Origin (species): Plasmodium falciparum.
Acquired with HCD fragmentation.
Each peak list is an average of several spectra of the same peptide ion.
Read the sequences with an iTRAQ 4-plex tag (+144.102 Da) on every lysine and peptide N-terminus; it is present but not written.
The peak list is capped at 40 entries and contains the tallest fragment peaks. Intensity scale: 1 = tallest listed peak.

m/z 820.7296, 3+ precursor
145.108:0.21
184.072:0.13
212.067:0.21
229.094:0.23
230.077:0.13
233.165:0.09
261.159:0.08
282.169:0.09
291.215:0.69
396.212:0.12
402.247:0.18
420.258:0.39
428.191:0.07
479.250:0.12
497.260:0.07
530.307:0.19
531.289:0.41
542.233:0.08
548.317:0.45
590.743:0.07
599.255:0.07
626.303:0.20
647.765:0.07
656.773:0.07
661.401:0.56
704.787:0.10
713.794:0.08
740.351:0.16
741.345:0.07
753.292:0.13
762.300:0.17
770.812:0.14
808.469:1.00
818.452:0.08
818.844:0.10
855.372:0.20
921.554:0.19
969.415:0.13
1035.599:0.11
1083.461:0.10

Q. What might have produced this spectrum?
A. HNTENDNNNNNNIFIQEK
Match probability: 99%

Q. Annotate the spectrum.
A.
| m/z | ion |
|---|---|
| 145.11 | cleaved tag |
| 229.09 | int. NN |
| 230.08 | int. ND |
| 233.17 | int. IF-28 |
| 261.16 | int. IF |
| 282.17 | b1 |
| 291.22 | y1 |
| 396.21 | b2 |
| 402.25 | y2-18 |
| 420.26 | y2 |
| 428.19 | b6(2+) |
| 479.25 | b3-18 |
| 497.26 | b3 |
| 530.31 | y3-18 |
| 531.29 | y3-17 |
| 542.23 | b8(2+) |
| 548.32 | y3 |
| 590.74 | b9-17(2+) |
| 599.26 | b9(2+) |
| 626.30 | b4 |
| 647.77 | b10-17(2+) |
| 661.40 | y4 |
| 704.79 | b11-17(2+) |
| 740.35 | b5 |
| 741.35 | b5 isotope |
| 808.47 | y5 |
| 855.37 | b6 |
| 921.55 | y6 |
| 969.42 | b7 |
| 1035.60 | y7 |
| 1083.46 | b8 |

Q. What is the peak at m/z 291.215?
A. The ion y1 accounts for m/z 291.215: the last residue (K), charge 1+.

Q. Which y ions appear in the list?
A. y1, y2, y3, y4, y5, y6 and y7.

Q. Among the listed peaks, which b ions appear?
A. b1, b2, b3, b4, b5, b6, b7, b8 and b9.